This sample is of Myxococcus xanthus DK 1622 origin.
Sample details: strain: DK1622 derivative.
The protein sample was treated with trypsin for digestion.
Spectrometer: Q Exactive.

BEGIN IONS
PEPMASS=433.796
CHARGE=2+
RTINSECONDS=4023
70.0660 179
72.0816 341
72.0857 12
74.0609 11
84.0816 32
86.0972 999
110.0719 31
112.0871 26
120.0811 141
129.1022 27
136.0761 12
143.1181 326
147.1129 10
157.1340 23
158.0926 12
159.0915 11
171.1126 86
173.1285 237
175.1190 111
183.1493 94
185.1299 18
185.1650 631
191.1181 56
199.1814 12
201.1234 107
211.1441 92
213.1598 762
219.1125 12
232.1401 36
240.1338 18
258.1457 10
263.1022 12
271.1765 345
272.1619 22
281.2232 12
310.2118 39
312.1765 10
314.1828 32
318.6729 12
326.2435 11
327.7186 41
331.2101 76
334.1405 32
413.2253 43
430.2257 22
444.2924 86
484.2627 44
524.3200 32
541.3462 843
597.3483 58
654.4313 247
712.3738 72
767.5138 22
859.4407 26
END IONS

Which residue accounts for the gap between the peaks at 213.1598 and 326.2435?
The interval measures 113.0837 and matches leucine or isoleucine (L/I), residue mass 113.0841.

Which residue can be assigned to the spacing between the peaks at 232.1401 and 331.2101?
Gap 99.0700: valine (V), residue mass 99.0684.

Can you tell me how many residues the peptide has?
It has 8 residues.

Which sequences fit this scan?
VLLPLVGR (prob. 99%)

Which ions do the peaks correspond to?
m/z 70.0660: imm. P
m/z 72.0816: imm. V
m/z 86.0972: imm. L/I
m/z 112.0871: imm. R-17
m/z 158.0926: y1-17
m/z 175.1190: y1
m/z 183.1493: int(LP-28)
m/z 185.1650: a2
m/z 211.1441: int(LP)
m/z 213.1598: b2
m/z 232.1401: y2
m/z 271.1765: y5^2+
m/z 310.2118: int(PLV)
m/z 314.1828: y3-17
m/z 326.2435: b3
m/z 327.7186: y6^2+
m/z 331.2101: y3
m/z 444.2924: y4
m/z 524.3200: y5-17
m/z 541.3462: y5
m/z 654.4313: y6
m/z 767.5138: y7
Another precursor seems to contribute: GLSIAFDLATHR (3+, m/z 434.24): b2 171.1126, b3 258.1457, y2 312.1765, y3 413.2253, y4 484.2627, y5 597.3483, y6 712.3738, y7 859.4407